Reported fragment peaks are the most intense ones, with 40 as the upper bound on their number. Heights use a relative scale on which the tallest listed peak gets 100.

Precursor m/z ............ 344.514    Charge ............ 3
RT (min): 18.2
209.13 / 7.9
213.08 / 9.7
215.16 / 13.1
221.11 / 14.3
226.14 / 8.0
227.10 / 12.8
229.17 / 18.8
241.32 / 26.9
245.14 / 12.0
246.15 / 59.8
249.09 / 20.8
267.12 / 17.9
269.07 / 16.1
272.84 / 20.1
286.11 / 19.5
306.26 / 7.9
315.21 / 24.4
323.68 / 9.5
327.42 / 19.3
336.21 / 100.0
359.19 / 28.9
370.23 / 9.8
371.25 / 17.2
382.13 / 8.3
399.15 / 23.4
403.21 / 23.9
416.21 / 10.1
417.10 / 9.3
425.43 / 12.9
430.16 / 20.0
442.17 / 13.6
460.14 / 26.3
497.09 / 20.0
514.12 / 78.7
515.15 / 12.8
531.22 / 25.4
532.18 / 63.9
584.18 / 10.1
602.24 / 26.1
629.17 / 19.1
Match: YEHAATIAR (0.99)
Formula: C45H70N14O14
Theoretical neutral mass: 1030.5196 Da
Protein: Beta-xylosidase (xynB, P94489)
Residues: 208-216
Neutral mass: 1030.520 Da
Matched peaks:
| m/z | ion |
|---|---|
| 246.15 | y2 |
| 359.19 | y3 |
| 460.14 | y4 |
| 602.24 | y6 |
| 531.22 | y5 |
| 430.16 | b3 |
| 370.23 | y7²⁺ |

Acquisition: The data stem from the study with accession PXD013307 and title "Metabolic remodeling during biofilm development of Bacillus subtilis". The biological source of the sample is Bacillus subtilis subsp. subtilis NCIB 3610 = ATCC 6051 = DSM 10. Experimental condition: strain: NCIB 3610; material: pellicle biofilm cells; time: 28 h. Protease used: trypsin. Frag. method: HCD. Fragment masses are of low resolution, good to about 0.5 m/z.